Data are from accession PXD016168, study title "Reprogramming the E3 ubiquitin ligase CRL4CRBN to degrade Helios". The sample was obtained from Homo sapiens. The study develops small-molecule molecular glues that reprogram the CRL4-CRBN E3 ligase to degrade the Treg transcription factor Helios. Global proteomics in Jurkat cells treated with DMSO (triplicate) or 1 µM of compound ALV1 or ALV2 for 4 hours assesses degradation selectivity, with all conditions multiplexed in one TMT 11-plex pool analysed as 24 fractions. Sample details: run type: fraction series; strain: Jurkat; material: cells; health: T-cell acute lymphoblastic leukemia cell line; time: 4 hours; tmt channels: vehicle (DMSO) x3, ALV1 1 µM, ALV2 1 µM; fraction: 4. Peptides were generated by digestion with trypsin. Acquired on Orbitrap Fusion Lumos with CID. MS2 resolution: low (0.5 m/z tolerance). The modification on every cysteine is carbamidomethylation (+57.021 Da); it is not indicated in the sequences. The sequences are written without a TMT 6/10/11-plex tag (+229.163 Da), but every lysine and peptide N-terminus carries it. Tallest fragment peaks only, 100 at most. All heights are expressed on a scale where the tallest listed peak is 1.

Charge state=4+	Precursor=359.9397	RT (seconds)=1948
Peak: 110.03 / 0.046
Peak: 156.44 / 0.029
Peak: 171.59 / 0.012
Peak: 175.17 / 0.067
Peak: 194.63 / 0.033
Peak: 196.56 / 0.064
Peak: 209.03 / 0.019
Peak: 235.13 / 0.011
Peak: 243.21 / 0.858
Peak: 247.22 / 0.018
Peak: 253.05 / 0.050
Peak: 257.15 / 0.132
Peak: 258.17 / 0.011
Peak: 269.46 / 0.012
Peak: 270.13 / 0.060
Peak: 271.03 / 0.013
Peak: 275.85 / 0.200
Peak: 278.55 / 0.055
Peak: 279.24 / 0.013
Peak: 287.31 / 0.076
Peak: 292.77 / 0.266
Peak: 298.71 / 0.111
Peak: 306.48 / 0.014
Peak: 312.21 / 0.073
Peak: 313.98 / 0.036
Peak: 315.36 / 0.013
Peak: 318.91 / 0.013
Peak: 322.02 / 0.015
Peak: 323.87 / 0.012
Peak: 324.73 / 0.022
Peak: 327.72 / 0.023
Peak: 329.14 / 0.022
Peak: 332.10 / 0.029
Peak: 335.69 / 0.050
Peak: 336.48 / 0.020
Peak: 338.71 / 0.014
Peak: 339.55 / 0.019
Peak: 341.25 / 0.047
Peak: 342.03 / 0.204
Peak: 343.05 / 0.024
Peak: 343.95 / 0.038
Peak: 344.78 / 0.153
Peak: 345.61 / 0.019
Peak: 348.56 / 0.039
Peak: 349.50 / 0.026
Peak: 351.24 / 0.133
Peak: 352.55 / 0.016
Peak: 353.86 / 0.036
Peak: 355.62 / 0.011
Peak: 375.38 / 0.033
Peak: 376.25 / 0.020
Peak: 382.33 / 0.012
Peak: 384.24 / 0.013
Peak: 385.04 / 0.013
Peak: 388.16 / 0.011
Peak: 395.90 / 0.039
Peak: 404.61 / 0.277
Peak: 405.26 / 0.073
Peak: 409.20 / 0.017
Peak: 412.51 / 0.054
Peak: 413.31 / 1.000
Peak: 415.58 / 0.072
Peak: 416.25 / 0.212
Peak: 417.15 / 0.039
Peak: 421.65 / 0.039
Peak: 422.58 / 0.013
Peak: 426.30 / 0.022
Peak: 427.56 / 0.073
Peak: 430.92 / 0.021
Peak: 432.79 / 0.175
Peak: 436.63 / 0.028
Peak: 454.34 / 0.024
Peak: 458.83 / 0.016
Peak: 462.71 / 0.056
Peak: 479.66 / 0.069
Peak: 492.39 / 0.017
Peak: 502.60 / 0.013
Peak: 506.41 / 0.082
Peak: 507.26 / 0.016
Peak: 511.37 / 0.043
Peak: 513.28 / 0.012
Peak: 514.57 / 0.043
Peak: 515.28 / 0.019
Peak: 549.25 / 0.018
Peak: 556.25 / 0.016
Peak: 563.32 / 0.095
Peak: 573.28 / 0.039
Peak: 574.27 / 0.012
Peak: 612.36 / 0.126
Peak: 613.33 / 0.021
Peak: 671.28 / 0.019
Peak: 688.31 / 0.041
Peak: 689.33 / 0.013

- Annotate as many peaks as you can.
  - y1 +R, 175.17
- y2 +H, 312.21
- y3 +N, 426.30
- y4 +F, 573.28
- y5 +D, 688.31
- y5++, 344.78
- y6++ +H, 413.31
- y6+++, 275.85
- b1 +W, 416.25
- b2++ +P, 257.15
- b3 +V, 612.36
- b5++ +HD, 432.79
- b6++ +F, 506.41
- b7++ +N, 563.32
- imm. H, 110.03
- b1 13C, 417.15
- y4 13C, 574.27
- b3 13C, 613.33
- y5 13C, 689.33

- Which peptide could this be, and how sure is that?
  1. WPVHDFNHR, probability 99%

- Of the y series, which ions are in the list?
  y1, y2, y3, y4, y5 and y6.

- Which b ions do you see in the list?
  b1, b2, b3, b5, b6 and b7.